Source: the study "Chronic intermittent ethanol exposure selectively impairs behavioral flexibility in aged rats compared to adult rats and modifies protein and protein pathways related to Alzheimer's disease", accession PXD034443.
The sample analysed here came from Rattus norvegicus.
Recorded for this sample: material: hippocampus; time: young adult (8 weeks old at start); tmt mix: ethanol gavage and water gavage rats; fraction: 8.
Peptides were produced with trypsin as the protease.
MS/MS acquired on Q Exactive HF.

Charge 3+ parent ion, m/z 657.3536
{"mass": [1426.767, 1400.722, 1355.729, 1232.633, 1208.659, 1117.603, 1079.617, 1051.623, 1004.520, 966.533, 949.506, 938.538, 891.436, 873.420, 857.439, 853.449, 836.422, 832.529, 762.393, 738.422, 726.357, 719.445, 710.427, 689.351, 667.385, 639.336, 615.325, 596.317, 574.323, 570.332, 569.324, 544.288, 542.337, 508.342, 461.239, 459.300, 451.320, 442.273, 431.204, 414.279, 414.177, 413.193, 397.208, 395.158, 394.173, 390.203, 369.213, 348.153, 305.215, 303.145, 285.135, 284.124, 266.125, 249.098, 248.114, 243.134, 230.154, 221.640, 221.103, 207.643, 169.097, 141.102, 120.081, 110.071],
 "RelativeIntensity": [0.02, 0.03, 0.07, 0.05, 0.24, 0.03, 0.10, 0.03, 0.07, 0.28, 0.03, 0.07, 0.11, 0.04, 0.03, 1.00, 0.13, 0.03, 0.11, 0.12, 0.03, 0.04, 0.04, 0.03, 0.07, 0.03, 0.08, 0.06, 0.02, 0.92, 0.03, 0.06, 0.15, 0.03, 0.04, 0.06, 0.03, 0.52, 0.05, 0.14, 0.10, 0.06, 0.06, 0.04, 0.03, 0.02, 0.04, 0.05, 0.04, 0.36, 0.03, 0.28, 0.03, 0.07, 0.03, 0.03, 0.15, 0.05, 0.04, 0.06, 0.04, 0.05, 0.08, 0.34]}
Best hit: (tmtpro)-HQPADLLEFALQHF, near certain, 99%
Mods: a TMTpro tag on the N-terminus
Calculated monoisotopic mass: 1969.0382 Da
Precursor mass error: +0.4 ppm
Matched intensity: 89%
Bonds covered: 12 of 13
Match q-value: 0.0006
Source protein: cAMP-dependent protein kinase type II-beta regulatory subunit (Prkar2b, P12369)
Observed mass: 1969.039 Da
Cleavage: one end was not made by the enzyme
Residues the ladder does not order: H13-F14
Annotated peaks: {"imm(H)": 110.071, "imm(F)": 120.081, "internal-PA-CO": 141.102, "internal-PA": 169.097, "b1 2+": 221.640, "internal-LE": 243.134, "internal-QH": 266.125, "internal-PAD": 284.124, "y2-H2O": 285.135, "y2": 303.145, "whole tag": 305.215, "internal-EFA": 348.153, "internal-LEF": 390.203, "internal-PADL": 397.208, "y3-H2O": 413.193, "y3-NH3": 414.177, "a1": 414.279, "y3": 431.204, "b1": 442.273, "internal-LEFA": 461.239, "a2": 542.337, "y4": 544.288, "b2": 570.332, "b8-NH3 2+": 596.317, "y5": 615.325, "internal-PADLLE": 639.336, "b3": 667.385, "a4": 710.427, "b4": 738.422, "y6": 762.393, "b5-NH3": 836.422, "b5": 853.449, "y7-H2O": 873.420, "y7": 891.436, "a6": 938.538, "b6-NH3": 949.506, "b6": 966.533, "y8": 1004.520, "a7": 1051.623, "b7": 1079.617, "y9": 1117.603, "b8": 1208.659, "y10": 1232.633, "b9": 1355.729, "y12": 1400.722, "b10": 1426.767}